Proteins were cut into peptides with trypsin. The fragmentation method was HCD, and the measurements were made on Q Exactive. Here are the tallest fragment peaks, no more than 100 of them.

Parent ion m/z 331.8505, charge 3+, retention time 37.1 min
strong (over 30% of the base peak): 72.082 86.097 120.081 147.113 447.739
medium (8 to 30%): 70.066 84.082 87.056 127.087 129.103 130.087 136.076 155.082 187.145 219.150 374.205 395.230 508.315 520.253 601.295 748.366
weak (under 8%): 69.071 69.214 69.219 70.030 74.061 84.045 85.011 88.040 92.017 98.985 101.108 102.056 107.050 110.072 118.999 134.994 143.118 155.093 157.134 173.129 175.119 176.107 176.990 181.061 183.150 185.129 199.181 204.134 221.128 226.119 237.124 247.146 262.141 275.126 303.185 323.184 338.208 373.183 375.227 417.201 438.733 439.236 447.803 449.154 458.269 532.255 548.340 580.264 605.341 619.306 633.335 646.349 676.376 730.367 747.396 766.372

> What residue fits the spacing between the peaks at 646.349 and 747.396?
The distance between the peaks is 101.047, which fits the residue mass of threonine (T), 101.048.

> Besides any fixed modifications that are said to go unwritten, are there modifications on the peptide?
No, there is none to report.

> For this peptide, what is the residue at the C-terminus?
Residue: lysine (K).

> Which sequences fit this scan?
VFTRDLDK
Confidence in the match: 0.99

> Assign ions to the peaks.
147.113 -> y1 +K, 74.061 -> y1(2+), 262.141 -> y2 +D, 375.227 -> y3 +L, 646.349 -> y5 +RD, 747.396 -> y6 +T, 374.205 -> y6(2+), 447.739 -> y7(2+) +F, 247.146 -> b2 +VF, 129.103 -> y1-18, 130.087 -> y1-17, 730.367 -> y6-17, 438.733 -> y7-18(2+), 219.150 -> a2, 373.183 -> internal-TRD, 520.253 -> internal-FTRD, 72.082 -> V immonium, 84.082 -> K-17 immonium, 86.097 -> L/I immonium, 88.040 -> D immonium, 101.108 -> K immonium, 120.081 -> F immonium

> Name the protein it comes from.
Aldehyde dehydrogenase X, mitochondrial (Aldh1b1, Q9CZS1), residues 450 to 457.

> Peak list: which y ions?
y1, y2, y3, y5, y6 and y7.

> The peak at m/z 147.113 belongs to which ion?
The m/z 147.113 peak is y1, meaning the last residue (K), charge 1+.

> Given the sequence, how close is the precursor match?
Calc. m/z 331.8503, error +0.6 ppm.